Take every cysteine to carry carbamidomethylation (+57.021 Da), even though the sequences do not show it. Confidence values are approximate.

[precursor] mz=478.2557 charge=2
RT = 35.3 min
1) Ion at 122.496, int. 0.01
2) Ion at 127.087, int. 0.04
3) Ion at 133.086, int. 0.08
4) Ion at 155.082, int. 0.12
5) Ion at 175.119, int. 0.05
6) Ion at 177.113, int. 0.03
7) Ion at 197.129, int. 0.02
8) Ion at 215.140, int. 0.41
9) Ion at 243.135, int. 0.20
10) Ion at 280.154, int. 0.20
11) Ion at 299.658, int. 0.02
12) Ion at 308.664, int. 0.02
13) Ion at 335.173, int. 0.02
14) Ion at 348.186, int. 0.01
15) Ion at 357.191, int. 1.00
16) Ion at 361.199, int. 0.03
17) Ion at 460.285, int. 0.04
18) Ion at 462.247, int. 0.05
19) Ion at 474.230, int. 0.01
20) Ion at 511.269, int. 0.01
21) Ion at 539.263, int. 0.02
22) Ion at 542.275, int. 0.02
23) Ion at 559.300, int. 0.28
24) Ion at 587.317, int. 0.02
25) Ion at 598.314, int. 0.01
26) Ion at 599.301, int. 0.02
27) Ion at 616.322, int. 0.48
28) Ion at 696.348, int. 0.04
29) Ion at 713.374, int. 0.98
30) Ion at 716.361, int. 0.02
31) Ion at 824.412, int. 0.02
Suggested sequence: LEPGPTWR - 0.99
Mods: none; Formula: C44H66N12O12; Theoretical neutral mass: 954.4923 Da; Protein match: Transmembrane protein 184B (TMEM184B, Q9Y519); Location: 370-377; Residues whose order the peaks leave open: L1-E2
Assignments:
y1+ 175.12
y2+ 361.20
y3+ 462.25
y4+ 559.30
y4++ 280.15
y5+ 616.32
y5++ 308.66
y6+ 713.37
y6++ 357.19
b2+ 243.14
y4-NH3+ 542.28
y5-H2O+ 598.31
y5-NH3+ 599.30
y5-H2O++ 299.66
y6-NH3+ 696.35
y6-H2O++ 348.19
y7-H2O+ 824.41
a2+ 215.14
PG-CO internal 127.09
PG internal 155.08
PGPTW internal 539.26

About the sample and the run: Taxonomy: Homo sapiens. Peptides were fragmented with HCD.